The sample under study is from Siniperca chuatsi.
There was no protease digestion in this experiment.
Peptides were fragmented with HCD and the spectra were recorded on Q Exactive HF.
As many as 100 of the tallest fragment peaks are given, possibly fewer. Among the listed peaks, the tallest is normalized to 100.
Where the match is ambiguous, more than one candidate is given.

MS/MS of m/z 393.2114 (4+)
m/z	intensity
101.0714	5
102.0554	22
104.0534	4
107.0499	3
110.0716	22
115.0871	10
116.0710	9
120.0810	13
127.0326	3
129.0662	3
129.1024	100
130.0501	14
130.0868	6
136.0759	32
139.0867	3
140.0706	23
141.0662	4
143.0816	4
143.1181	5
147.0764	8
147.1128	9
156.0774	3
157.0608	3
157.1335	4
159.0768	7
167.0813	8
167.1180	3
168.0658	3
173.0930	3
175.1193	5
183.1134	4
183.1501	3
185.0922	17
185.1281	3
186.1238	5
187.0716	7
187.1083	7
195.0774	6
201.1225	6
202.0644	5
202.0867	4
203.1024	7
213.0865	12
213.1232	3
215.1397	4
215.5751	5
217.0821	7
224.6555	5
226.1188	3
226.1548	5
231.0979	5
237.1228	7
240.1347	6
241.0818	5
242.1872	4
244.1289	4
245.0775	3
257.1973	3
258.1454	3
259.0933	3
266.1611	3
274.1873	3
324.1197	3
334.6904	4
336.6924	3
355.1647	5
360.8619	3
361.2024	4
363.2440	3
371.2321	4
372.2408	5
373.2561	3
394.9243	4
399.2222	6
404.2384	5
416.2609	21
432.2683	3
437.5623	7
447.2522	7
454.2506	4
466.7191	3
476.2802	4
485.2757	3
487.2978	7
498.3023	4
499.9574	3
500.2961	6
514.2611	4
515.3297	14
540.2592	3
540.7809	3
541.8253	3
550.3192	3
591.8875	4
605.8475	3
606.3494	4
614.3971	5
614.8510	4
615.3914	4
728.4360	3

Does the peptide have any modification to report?
Yes, this peptide carries cyclisation to pyroglutamate on the N-terminus.

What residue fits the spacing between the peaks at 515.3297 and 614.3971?
Gap of 99.0674 observed, consistent with residue mass 99.0684 for valine (V).

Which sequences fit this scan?
(-17.03)-QTEEDKKNVVRLQ
Estimated probability: 99%

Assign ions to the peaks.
{"147.0764": "y1", "416.2609": "y3", "515.3297": "y4", "614.3971": "y5", "728.4360": "y6", "614.8510": "y10 2+", "213.0865": "b2", "437.5623": "b11 3+", "129.0662": "y1-H2O", "130.0501": "y1-NH3", "498.3023": "y4-NH3", "541.8253": "y9-NH3 2+", "605.8475": "y10-H2O 2+", "195.0774": "b2-H2O", "324.1197": "b3-H2O", "185.0922": "a2", "101.0714": "Q immonium", "102.0554": "E immonium", "606.3494": "y10-H2O 2+ 13C"}

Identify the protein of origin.
Fast skeletal muscle myosin heavy chain isoform 2 (G0YU49), residues 1856 to 1868; it is shared, with other genes numbering 3.